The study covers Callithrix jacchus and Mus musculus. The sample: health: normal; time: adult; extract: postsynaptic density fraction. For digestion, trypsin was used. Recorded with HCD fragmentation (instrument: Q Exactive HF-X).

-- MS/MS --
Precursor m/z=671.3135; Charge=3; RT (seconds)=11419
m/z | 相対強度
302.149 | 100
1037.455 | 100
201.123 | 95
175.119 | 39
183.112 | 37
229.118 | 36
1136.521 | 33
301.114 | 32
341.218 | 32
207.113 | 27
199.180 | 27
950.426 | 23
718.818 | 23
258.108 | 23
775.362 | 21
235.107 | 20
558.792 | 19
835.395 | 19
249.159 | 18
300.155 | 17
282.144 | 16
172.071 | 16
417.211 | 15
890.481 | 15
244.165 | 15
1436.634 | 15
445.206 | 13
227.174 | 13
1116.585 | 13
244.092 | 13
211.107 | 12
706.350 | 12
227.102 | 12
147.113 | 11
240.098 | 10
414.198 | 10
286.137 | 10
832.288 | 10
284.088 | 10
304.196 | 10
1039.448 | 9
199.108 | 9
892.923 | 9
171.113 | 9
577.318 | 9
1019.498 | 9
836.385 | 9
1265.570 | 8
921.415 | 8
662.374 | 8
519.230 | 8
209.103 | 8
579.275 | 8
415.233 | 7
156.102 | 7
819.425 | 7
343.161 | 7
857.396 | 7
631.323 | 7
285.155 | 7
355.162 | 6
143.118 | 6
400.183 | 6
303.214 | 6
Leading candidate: EVAYLGNEVSDEEC[Carboxymethyl]LKR, almost certain, 99%
Mods: carboxymethylation on C14; Monoisotopic mass: 2010.9204 Da; Mass error: -0.9 ppm; Cleavages seen: 13 of 16; Order not shown by the fragments: E1-V2, G6-N7, C14-L15
Fragment ions:
int(VA-CO) 143.118
int(VA) 171.113
int(GN) 172.071
y1 175.119
a2 201.123
int(AY-CO) 207.113
b2-H2O 211.107
b2 229.118
int(AY) 235.107
int(NE) 244.092
b3-H2O 282.144
int(LGN) 285.155
b3 300.155
int(GNE) 301.114
y2 303.214
int(NEV) 343.161
int(GNEV) 400.183
int(LGNE) 414.198
b4-H2O 445.206
y8²⁺ 519.230
y4 577.318
y5 706.350
y12²⁺ 718.818
y13²⁺ 775.362
y6 835.395
y7 950.426
y8 1037.455
y9 1136.521
y10 1265.570
y12 1436.634